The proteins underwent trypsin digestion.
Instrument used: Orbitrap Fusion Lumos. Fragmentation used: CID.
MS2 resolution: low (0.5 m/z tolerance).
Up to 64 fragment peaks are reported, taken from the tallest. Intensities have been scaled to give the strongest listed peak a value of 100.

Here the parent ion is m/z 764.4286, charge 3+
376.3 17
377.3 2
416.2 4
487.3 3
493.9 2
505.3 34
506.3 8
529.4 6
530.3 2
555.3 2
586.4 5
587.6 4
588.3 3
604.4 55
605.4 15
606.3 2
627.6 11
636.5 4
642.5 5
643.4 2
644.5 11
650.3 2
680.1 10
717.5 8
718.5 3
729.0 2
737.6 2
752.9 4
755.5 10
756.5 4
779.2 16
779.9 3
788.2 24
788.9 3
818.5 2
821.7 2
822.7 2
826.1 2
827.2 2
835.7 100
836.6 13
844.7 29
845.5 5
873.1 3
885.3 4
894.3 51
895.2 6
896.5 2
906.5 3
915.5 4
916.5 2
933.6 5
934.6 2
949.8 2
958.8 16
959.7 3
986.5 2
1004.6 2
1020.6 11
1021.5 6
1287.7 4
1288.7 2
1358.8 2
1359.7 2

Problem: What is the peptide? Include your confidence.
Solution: (tmt)-WLLLC(triox)NPGLADTIVEK(tmt) (fairly confident)

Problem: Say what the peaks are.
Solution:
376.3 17 y1
377.3 2 y1 13C
416.2 4 b1
487.3 3 y2-H2O
493.9 2 n/a
505.3 34 y2
506.3 8 y2 13C
529.4 6 b2
530.3 2 b2 13C
555.3 2 n/a
586.4 5 y3-H2O
587.6 4 n/a
588.3 3 n/a
604.4 55 y3
605.4 15 y3 13C
606.3 2 n/a
627.6 11 y10-H2O²⁺
636.5 4 y10²⁺
642.5 5 b3
643.4 2 b3 13C
644.5 11 b9²⁺
650.3 2 n/a
680.1 10 b10²⁺
717.5 8 y4
718.5 3 y4 13C
729.0 2 n/a
737.6 2 n/a
752.9 4 n/a
755.5 10 b4
756.5 4 b4 13C
779.2 16 b12-H2O²⁺
779.9 3 n/a
788.2 24 b12²⁺
788.9 3 n/a
818.5 2 y5
821.7 2 n/a
822.7 2 n/a
826.1 2 n/a
827.2 2 n/a
835.7 100 b13-H2O²⁺
836.6 13 n/a
844.7 29 b13²⁺
845.5 5 n/a
873.1 3 y14-H2O²⁺
885.3 4 n/a
894.3 51 b14²⁺
895.2 6 n/a
896.5 2 n/a
906.5 3 b5
915.5 4 y6-H2O
916.5 2 y6-H2O 13C
933.6 5 y6
934.6 2 y6 13C
949.8 2 n/a
958.8 16 b15²⁺
959.7 3 n/a
986.5 2 n/a
1004.6 2 y7
1020.6 11 b6
1021.5 6 b6 13C
1287.7 4 b9
1288.7 2 b9 13C
1358.8 2 b10
1359.7 2 b10 13C